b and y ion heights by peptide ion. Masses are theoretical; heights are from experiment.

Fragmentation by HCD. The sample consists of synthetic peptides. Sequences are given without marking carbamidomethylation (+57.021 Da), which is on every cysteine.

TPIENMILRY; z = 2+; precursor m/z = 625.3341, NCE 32
182.081 13 = y1
199.108 209 = b2
312.192 112 = b3
338.182 97 = y2
405.221 6 = y6++
441.234 78 = b4
451.266 119 = y3
526.284 22 = y8++
534.797 78 = b9++
555.277 31 = b5
564.350 172 = y4
574.810 519 = y9++
686.318 32 = b6
695.391 173 = y5
799.402 15 = b7
809.434 502 = y6
912.486 7 = b8
938.476 999 = y7
1051.560 546 = y8
1068.587 4 = b9
1148.613 85 = y9

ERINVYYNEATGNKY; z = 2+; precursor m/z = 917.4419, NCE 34
182.081 41 = y1
286.151 268 = b2
310.176 898 = y2
399.235 105 = b3
424.219 171 = y3
469.740 77 = b7++
481.241 257 = y4
513.278 240 = b4
526.762 53 = b8++
582.288 333 = y5
591.283 303 = b9++
612.346 651 = b5
626.801 27 = b10++
653.325 157 = y6
775.410 906 = b6
782.368 53 = y7
826.905 45 = b14++
852.921 35 = y14++
896.411 93 = y8
938.473 637 = b7
1052.516 636 = b8
1059.474 100 = y9
1181.559 999 = b9
1222.537 65 = y10
1252.596 501 = b10
1353.643 260 = b11
1410.665 270 = b12
1435.649 35 = y12
1524.708 455 = b13

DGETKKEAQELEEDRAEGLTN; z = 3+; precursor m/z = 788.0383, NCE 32
133.061 999 = y1
173.056 115 = b2
234.108 783 = y2
302.098 166 = b3
347.193 13 = y3
403.146 128 = b4
404.214 16 = y4
494.241 18 = b9++
531.241 24 = b5
533.257 11 = y5
558.762 103 = b10++
615.304 96 = b11++
659.336 94 = b6
679.825 32 = b12++
744.347 97 = b13++
760.395 54 = y7
788.378 255 = b7
859.416 71 = b8
875.422 72 = y8
879.911 42 = b15++
915.429 60 = b16++
916.437 19 = y16++
979.951 150 = b17++
987.474 91 = b9
1004.464 111 = y9
1008.461 434 = b18++
1065.003 528 = b19++
1115.527 189 = b20++
1116.517 170 = b10
1133.507 153 = y10
1229.601 44 = b11
1246.591 50 = y11
1358.643 27 = b12
1375.634 14 = y12

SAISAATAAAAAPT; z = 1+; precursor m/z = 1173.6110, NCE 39
159.076 908 = b2
217.118 539 = y2
272.160 999 = b3
359.193 436 = y4
430.230 496 = y5
501.267 507 = y6
572.304 171 = y7
602.314 330 = b7
673.352 233 = y8
744.389 249 = y9
815.426 67 = y10

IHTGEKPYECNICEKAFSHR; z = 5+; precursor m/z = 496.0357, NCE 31
156.593 19 = y2++
175.119 122 = y1
200.109 21 = y3++
251.150 440 = b2
273.643 18 = y4++
309.161 34 = y5++
312.178 92 = y2
345.499 45 = y8+++
352.198 60 = b3
352.510 11 = b9+++
373.209 73 = y6++
383.194 67 = y9+++
399.210 193 = y3
409.219 9 = b4
437.730 114 = y7++
463.740 56 = b8++
474.552 18 = y11+++
517.745 999 = y8++
528.261 163 = b9++
538.262 61 = b5
546.278 221 = y4
574.287 162 = y9++
604.271 55 = y14+++
608.277 110 = b10++
617.315 277 = y5
631.309 70 = y10++
646.970 19 = y15+++
665.298 118 = b11++
689.984 12 = y16+++
708.991 54 = y17+++
711.324 64 = y11++
721.840 17 = b12++
745.410 97 = y6
775.846 21 = y12++
857.377 15 = y13++
874.453 29 = y7
905.904 49 = y14++
1034.472 21 = y16++
1034.484 21 = y8

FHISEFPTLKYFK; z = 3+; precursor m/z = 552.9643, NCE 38
147.113 145 = y1
285.135 999 = b2
294.181 232 = y2
398.219 290 = b3
400.239 17 = y6++
448.766 125 = y7++
457.245 264 = y3
485.251 64 = b4
522.300 27 = y8++
585.340 260 = y4
614.293 261 = b5
630.337 10 = y10++
698.424 147 = y5
761.362 154 = b6
799.471 190 = y6
896.524 282 = y7
959.462 9 = b8
1043.592 34 = y8
1072.546 7 = b9
1259.667 26 = y10

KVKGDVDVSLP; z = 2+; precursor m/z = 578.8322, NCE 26
116.071 999 = y1
228.171 30 = b2
229.155 152 = y2
371.708 31 = b7++
421.243 76 = b8++
464.759 238 = b9++
521.301 394 = b10++
528.314 20 = b5
627.382 45 = b6
742.409 55 = b7
841.478 112 = b8
928.510 269 = b9
929.494 85 = y9
1028.562 41 = y10
1041.594 699 = b10